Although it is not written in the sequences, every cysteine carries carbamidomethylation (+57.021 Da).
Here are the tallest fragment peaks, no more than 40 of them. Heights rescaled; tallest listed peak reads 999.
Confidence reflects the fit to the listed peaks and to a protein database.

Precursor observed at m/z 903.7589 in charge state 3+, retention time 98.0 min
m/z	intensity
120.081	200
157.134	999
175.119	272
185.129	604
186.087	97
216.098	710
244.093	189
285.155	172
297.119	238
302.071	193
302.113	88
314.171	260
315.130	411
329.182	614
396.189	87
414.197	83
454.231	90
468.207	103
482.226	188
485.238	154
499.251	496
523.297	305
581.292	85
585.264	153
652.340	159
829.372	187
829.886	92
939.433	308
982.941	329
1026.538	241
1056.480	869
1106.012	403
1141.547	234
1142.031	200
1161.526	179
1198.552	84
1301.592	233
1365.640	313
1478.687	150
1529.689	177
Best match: AIENAVFSGYGADLCDFNLEGYKR
Probability correct: 99%
Other candidates: none
Mods: only the fixed ones
Theoretical neutral mass: 2708.2541 Da
Precursor error: +0.3 ppm
Bonds covered: 13 of 23
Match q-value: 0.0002
Neutral mass: 2708.255 Da
Order not fixed by the main ion series: A1-I2, N4-A5, G9-A12, D13-L14, F17-L19, G21-K23
Identified fragments:
120.081 → imm F
157.134 → a(2)
175.119 → y(1)
185.129 → b(2)
186.087 → internal NA
216.098 → internal EN-CO
244.093 → internal EN
285.155 → internal NAV
297.119 → internal ENA-H2O
314.171 → b(3)
315.130 → internal ENA
414.197 → internal ENAV
482.226 → b(5)-NH3
499.251 → b(5)
523.297 → y(4)
581.292 → b(6)-NH3
652.340 → y(5)
939.433 → y(16) 2+
982.941 → y(17) 2+
1026.538 → y(8)
1056.480 → y(18) 2+
1106.012 → y(19) 2+
1141.547 → y(9)
1198.552 → y(21) 2+
1301.592 → y(10)
1529.689 → y(12)

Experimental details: The biological source of the sample is Arabidopsis thaliana. Sample details: strain: Columbia-0; genotype: wild type. Cleavage enzyme: trypsin. Precursors were fragmented using HCD; instrument: Q Exactive HF.